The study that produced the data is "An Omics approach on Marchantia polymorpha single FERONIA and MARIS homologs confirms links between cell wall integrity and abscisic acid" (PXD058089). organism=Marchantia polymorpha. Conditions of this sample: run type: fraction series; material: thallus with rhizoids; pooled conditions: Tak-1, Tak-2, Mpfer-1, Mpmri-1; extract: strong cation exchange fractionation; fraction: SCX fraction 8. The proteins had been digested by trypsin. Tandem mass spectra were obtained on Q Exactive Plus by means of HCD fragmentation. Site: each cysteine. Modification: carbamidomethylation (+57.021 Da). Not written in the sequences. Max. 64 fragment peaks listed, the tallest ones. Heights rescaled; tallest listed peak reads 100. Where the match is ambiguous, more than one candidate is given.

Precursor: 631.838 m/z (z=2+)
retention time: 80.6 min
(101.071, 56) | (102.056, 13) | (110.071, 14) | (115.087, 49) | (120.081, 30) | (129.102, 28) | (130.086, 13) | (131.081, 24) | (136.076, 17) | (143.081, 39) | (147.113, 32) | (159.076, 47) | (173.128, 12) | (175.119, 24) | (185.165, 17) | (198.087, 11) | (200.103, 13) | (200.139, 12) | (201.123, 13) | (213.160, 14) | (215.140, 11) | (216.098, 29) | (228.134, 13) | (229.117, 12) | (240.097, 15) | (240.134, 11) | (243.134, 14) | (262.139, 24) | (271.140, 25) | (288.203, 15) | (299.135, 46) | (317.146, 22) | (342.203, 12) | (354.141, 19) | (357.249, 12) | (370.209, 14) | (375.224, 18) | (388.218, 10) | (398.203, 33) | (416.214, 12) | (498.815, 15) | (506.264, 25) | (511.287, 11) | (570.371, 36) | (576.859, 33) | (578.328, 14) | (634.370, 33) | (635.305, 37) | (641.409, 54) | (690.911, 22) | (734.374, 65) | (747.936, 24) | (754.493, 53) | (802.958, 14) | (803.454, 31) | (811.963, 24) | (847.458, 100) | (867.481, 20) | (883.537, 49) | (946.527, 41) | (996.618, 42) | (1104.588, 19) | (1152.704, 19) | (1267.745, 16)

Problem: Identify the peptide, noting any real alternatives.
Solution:
1. TGGTVLVEMLDK (99%)

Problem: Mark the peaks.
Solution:
102.056 E immonium
129.102 y1-H2O
130.086 y1-NH3
131.081 a2
147.113 y1
159.076 b2
198.087 b3-H2O
216.098 b3
262.139 y2
299.135 b4-H2O
317.146 b4
342.203 internal LVE
375.224 y3
388.218 a5
398.203 b5-H2O
416.214 b5
506.264 y4
511.287 b6-H2O
635.305 y5
734.374 y6
847.458 y7
946.527 y8
1104.588 y10

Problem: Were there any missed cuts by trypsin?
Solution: None were missed.